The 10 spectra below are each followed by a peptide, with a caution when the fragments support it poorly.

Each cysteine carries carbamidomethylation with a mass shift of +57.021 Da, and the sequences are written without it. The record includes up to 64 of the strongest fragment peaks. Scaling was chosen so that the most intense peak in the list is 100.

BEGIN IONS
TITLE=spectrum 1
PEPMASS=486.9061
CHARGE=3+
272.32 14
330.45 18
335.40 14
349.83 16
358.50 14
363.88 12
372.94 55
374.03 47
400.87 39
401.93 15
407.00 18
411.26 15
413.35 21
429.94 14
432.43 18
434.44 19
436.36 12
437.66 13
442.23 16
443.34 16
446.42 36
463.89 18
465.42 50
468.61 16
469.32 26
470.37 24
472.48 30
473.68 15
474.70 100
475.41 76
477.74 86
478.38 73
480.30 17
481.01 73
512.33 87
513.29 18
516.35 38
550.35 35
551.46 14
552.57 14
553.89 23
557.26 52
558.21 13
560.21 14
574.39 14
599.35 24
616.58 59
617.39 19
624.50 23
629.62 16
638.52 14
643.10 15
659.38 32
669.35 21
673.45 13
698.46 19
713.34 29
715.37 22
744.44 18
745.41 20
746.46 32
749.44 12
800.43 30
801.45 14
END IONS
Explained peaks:
y4: 436.36
y5 +N: 550.35
y6 +Y: 713.34
y7 +S: 800.43
y7^2: 400.87
y8^2 +F: 474.70
b6: 659.38
b6^2: 330.45
b7 +S: 746.46
b5 or b9^2: 512.33
precursor-H2O^3: 481.01
y5 13C: 551.46
y7 13C: 801.45
Ranking:
1) HGAFVFSYNTSTK, secure, 98%
Neutral mass: 1457.696 Da

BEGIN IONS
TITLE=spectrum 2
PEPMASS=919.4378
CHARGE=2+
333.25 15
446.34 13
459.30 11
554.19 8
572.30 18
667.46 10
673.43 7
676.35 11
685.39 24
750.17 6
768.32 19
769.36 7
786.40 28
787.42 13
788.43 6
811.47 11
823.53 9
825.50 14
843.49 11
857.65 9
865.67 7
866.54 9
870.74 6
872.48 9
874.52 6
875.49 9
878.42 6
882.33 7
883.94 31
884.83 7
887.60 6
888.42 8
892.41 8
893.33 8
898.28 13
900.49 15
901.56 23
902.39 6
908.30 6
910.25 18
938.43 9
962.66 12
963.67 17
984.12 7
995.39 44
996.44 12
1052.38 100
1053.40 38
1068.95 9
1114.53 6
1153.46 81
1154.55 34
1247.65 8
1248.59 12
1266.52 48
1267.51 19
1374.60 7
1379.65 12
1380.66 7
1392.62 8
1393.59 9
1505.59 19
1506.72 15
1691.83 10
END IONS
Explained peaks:
y3 +GEK: 333.25
y4 +I: 446.34
y6 +TE: 676.35
y7 +M[Oxidation]: 823.53
y8 +D: 938.43
y9 +G: 995.39
y10 +G: 1052.38
y11 +T: 1153.46
y12 +L: 1266.52
y13 +I: 1379.65
y15^2 +LE: 811.47
b4: 459.30
b5 +I: 572.30
b6 +L: 685.39
b7 +T: 786.40
b8 +G: 843.49
b9 +G: 900.49
b13: 1392.62
b14 +I: 1505.59
b16 +GE: 1691.83
y12-H2O: 1248.59
b5-H2O: 554.19
b6-H2O: 667.46
b7-H2O: 768.32
b8-H2O: 825.50
b9-H2O: 882.33
b13-H2O: 1374.60
a9: 872.48
precursor-H2O^2: 910.25
b7 13C: 787.42
y9 13C: 996.44
y10 13C: 1053.40
y11 13C: 1154.55
y12 13C: 1267.51
y13 13C: 1380.66
b14 13C: 1506.72
Ranking:
1) TDLEILTGGDM[Oxidation]TEIGEK, secure, 99%
Neutral mass: 1836.861 Da

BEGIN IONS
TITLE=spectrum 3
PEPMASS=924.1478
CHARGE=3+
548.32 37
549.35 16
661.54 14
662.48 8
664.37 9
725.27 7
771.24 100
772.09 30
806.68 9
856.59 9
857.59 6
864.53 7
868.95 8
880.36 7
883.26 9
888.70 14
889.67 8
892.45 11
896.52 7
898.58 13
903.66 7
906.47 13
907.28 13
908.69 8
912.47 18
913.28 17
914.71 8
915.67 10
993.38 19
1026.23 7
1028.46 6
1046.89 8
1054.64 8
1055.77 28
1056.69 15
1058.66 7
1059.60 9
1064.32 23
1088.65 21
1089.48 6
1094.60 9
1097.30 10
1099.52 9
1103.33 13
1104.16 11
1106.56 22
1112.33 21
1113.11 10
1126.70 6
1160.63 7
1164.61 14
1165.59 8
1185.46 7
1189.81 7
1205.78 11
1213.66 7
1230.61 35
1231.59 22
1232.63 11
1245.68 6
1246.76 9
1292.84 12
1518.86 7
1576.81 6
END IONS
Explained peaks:
y4: 548.32
y5 +I: 661.54
y9: 1088.65
y13^2: 771.24
y14^2 +A: 806.68
y19^2: 1099.52
b9: 1058.66
b11 +TA: 1230.61
b12^2 +P: 664.37
b19^2: 1055.77
b20^2 +I: 1112.33
b21^2 +P: 1160.63
y22-H2O^2: 1246.76
b11-NH3: 1213.66
y4 13C: 549.35
y5 13C: 662.48
y9 13C: 1089.48
b11 13C: 1231.59
Ranking:
1) LFDPTLDQQTAPPEESLNLIPIYR, probable, 90%
Neutral mass: 2769.422 Da

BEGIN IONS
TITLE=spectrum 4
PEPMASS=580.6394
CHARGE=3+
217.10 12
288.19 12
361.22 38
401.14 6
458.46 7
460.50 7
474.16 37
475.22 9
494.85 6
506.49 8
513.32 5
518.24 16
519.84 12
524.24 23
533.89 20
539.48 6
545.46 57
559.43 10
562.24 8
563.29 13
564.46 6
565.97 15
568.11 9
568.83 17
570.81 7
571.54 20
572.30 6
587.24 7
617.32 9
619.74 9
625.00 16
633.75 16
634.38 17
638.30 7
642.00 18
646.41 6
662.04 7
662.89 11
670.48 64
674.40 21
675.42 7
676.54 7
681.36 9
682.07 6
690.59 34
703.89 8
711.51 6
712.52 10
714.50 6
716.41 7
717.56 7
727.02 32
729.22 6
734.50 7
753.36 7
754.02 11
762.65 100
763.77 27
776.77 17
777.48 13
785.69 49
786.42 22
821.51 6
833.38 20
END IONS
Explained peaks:
y3 +GER: 361.22
y4 +I: 474.16
y5 +L: 587.24
y6 +S: 674.40
y7 +F: 821.51
y11^2: 642.00
y12^2 +G: 670.48
y13^2 +L: 727.02
y14^2 +A: 762.65
b2 +SE: 217.10
b3 +A: 288.19
b4 +L: 401.14
b9^2: 460.50
b10^2 +F: 533.89
b12^2 +SL: 633.75
b13^2 +I: 690.59
b12-H2O^2: 625.00
y4 13C: 475.22
y6 13C: 675.42
Ranking:
1) SEALGPHNLFSLIGER, secure, 99%
Neutral mass: 1738.896 Da

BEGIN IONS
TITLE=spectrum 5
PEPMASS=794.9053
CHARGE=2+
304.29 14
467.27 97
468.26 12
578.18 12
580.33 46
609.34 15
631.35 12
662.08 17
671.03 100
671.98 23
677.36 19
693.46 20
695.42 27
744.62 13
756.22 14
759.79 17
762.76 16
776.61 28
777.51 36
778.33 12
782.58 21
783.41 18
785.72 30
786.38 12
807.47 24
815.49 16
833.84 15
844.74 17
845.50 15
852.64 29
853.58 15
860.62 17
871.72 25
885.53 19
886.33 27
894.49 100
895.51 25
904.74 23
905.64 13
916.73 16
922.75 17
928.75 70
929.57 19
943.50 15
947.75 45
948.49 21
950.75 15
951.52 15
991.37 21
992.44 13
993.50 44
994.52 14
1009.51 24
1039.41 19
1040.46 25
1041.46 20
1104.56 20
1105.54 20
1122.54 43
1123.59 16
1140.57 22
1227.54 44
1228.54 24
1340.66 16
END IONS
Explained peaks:
y2 +ER: 304.29
y3 +Y: 467.27
y4 +L: 580.33
y5 +L: 693.46
y6 +N: 807.47
y7 +S: 894.49
y8 +V: 993.50
y9 +M[Oxidation]: 1140.57
y10 +S: 1227.54
y11 +L: 1340.66
y11^2: 671.03
y12^2 +F: 744.62
b6: 695.42
b9 +SNL: 1009.51
b10 +L: 1122.54
b6-H2O: 677.36
b10-H2O: 1104.56
b10-NH3: 1105.54
y3 13C: 468.26
y7 13C: 895.51
y8 13C: 994.52
y10 13C: 1228.54
Ranking:
1) TFLSM[Oxidation]VSNLLYER, secure, 99%
Neutral mass: 1587.796 Da

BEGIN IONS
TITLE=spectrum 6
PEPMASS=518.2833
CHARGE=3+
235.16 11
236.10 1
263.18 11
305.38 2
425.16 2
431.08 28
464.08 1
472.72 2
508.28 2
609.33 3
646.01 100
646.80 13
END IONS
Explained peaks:
y5: 609.33
y11^2: 646.01
y11^3: 431.08
b2 +YV: 263.18
a2: 235.16
Ranking:
1) YVPLKETITGFER, probable, 90%
Neutral mass: 1551.828 Da

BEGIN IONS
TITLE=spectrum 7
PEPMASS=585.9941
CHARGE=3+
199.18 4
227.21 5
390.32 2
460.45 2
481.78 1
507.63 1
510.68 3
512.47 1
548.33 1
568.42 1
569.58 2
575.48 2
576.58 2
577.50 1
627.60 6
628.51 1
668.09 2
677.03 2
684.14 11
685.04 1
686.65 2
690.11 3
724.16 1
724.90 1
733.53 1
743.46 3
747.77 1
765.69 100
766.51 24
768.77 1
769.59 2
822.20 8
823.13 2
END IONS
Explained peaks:
y10^2: 627.60
y11^2 +L: 684.14
y12^2 +Y: 765.69
y12^3: 510.68
y13^2 +L: 822.20
b2 +IL: 227.21
a2: 199.18
Ranking:
1) ILYLDDIYIKPAYR, secure, 99%
Neutral mass: 1754.960 Da

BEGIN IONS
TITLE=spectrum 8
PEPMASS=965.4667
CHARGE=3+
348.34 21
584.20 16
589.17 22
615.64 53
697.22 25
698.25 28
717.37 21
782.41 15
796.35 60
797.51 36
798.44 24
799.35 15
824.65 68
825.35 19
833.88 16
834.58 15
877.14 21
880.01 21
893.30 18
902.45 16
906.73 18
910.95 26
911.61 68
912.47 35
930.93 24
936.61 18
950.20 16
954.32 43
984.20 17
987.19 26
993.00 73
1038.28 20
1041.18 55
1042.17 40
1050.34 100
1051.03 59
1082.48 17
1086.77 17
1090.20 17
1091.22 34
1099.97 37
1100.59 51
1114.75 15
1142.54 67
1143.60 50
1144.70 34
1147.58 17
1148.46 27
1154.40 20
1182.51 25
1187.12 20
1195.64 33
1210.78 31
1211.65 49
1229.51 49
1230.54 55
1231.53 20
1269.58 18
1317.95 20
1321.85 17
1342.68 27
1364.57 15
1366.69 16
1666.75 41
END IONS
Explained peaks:
y3 +SNK: 348.34
y5 +LQ: 589.17
y6 +Q: 717.37
y10: 1142.54
y11 +S: 1229.51
y19^2: 1050.34
y20^2 +V: 1099.97
b5: 584.20
b6 +I: 697.22
b7 +V: 796.35
b8 +D: 911.61
b12: 1364.57
b15^2 +ETA: 833.88
b16^2 +S: 877.14
b24^2: 1317.95
y24-H2O^2: 1321.85
b8-H2O: 893.30
b15-H2O^2: 824.65
b7 13C: 797.51
b8 13C: 912.47
y10 13C: 1143.60
Ranking:
1) YASDFIVDPWGLETASPNDVQLQSNK, probable, 90%
Source protein: Transporter (CGI_10011255, K1RLB2)
Protein positions: 630-655
Organism: Magallana gigas
Neutral mass: 2893.378 Da

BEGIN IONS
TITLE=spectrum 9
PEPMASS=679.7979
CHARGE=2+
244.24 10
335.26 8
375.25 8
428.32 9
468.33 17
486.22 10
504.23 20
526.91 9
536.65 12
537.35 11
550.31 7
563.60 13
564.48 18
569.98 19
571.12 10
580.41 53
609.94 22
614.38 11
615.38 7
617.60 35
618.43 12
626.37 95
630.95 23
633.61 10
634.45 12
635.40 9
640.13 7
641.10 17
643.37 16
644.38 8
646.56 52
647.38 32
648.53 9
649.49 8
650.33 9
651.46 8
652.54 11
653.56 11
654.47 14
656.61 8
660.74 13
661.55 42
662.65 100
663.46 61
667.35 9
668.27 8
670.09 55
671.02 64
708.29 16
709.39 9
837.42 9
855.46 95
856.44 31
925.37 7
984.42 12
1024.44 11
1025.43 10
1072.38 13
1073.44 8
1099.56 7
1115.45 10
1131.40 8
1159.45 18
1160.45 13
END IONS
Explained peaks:
y2 +PK: 244.24
y6: 643.37
y8 +PD: 855.46
y8^2: 428.32
y9 +E: 984.42
y10 +D: 1099.56
y10^2: 550.31
y12^2 +GA: 614.38
b4: 375.25
b5 +E: 504.23
b11: 1115.45
y8-H2O: 837.42
b5-H2O: 486.22
precursor-H2O^2: 671.02
y6 13C: 644.38
y8 13C: 856.44
Ranking:
1) MGADEPDGDVQPK, secure, 99%
Neutral mass: 1357.581 Da

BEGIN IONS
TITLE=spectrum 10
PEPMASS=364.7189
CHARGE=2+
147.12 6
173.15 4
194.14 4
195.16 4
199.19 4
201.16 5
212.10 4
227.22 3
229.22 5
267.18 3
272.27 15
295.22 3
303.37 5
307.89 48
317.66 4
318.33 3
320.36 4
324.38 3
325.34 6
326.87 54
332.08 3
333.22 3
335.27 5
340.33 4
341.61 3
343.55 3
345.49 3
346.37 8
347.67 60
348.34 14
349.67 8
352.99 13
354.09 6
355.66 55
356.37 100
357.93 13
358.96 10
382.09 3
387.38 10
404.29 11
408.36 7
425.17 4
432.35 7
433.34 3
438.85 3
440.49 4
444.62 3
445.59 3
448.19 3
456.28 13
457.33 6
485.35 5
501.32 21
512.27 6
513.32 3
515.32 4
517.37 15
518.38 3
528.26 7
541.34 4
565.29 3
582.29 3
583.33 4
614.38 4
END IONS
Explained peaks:
y1 +K: 147.12
y5: 528.26
b2 +VT: 201.16
b3 +A: 272.27
b5 +VN: 485.35
b6 +P: 582.29
b6-NH3: 565.29
a2: 173.15
precursor-H2O^2: 355.66
Ranking:
1) VTAVNPK, favoured, 70%
2) NPITGVK, outside chance, 15%
The fragments do not clearly separate these candidates.
Neutral mass: 727.423 Da

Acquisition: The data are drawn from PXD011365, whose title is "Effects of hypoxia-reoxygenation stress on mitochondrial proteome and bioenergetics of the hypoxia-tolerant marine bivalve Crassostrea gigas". In terms of species, the sample is from Magallana gigas. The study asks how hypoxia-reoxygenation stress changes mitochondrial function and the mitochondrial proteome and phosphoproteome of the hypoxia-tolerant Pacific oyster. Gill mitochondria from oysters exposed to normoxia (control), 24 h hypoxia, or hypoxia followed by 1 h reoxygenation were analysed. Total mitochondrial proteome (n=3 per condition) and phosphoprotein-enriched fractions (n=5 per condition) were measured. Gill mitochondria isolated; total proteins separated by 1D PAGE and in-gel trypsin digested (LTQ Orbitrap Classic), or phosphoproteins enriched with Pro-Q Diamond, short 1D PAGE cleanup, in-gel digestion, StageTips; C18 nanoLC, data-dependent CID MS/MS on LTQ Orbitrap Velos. Digestion: trypsin. Fragment m/z values are accurate only to about 0.5.